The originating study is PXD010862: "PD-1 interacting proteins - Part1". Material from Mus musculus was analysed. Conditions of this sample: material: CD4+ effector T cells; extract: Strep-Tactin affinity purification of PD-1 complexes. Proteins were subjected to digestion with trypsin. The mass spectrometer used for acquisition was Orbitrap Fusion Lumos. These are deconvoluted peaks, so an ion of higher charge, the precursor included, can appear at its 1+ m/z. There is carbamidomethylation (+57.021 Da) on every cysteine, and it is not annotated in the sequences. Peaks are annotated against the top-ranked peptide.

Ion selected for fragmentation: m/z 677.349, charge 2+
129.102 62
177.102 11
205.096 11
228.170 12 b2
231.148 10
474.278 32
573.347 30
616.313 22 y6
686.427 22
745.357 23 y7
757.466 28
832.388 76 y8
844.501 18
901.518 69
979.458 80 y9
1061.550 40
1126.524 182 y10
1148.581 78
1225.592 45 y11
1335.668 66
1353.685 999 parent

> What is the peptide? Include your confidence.
KVFFSEGAQANR [99%]

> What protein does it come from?
Methylcrotonoyl-CoA carboxylase subunit alpha, mitochondrial (Mccc1, Q99MR8), residues 692 to 703.

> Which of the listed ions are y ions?
y6, y7, y8, y9, y10 and y11.